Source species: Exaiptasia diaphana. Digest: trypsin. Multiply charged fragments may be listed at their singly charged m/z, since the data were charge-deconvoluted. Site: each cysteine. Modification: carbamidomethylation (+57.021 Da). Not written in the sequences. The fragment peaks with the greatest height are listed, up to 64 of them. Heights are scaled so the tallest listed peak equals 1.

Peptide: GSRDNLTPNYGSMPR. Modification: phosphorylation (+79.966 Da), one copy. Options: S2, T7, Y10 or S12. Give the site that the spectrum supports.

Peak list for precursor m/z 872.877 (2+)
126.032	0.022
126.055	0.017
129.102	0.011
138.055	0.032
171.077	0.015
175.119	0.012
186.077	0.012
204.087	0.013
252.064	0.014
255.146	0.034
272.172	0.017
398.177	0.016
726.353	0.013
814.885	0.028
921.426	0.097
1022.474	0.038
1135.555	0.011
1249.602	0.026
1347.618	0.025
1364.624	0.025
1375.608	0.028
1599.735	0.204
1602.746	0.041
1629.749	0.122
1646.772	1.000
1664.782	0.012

What is seen for y9 at 1022.474, y11 at 1249.602 and y12 at 1364.624 fits S2 and does not fit T7. S2, not Y10, is consistent with y8 at 921.426, y9 at 1022.474 and y11 at 1249.602. y8 at 921.426, y9 at 1022.474 and y11 at 1249.602 can be matched with the modification on S2, but not with it on S12. The modification is located at S2, i.e. GS(ph)RDNLTPNYGSMPR.

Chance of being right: 99%
Fragment matches: 175.119: y1; 272.172: y2; 921.426: y8; 1022.474: y9; 1135.555: y10; 1249.602: y11; 1364.624: y12; 255.146: y2-NH3; 398.177: b4-H3PO4; 726.353: b7-H3PO4; 1375.608: b13-H3PO4